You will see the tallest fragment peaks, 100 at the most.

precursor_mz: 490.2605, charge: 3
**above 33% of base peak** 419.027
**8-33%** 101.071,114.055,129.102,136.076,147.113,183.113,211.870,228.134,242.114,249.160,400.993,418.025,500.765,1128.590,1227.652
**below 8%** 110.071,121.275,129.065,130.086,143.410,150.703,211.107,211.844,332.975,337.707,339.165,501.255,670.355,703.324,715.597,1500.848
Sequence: [Acetyl]-AQVQYYGTGRRK (0.99)
Modified residues: acetylation on the N-terminus; Theoretical neutral mass: 1467.7583 Da; Backbone bonds with an ion: 6 of 11; From protein: Small ribosomal subunit protein uS9 (rpsI, P21470); Position in protein: 2-13; Taxon: Bacillus subtilis; Measured neutral mass: 1467.760 Da; Residues the ladder does not order: G7-R11
Annotated peaks: 101.071 [Imm-Q], 114.055 [b1], 129.102 [y1-H2O], 130.086 [y1-NH3], 136.076 [Imm-Y], 147.113 [y1], 242.114 [b2], 337.707 [y6²⁺], 500.765 [y8²⁺], 1128.590 [y9], 1227.652 [y10]

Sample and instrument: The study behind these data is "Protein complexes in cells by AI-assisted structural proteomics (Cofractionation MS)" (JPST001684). This one is from Bacillus subtilis subsp. subtilis str. 168. Sample conditions: strain: 168. Digestion protease: trypsin. The data come from Q Exactive.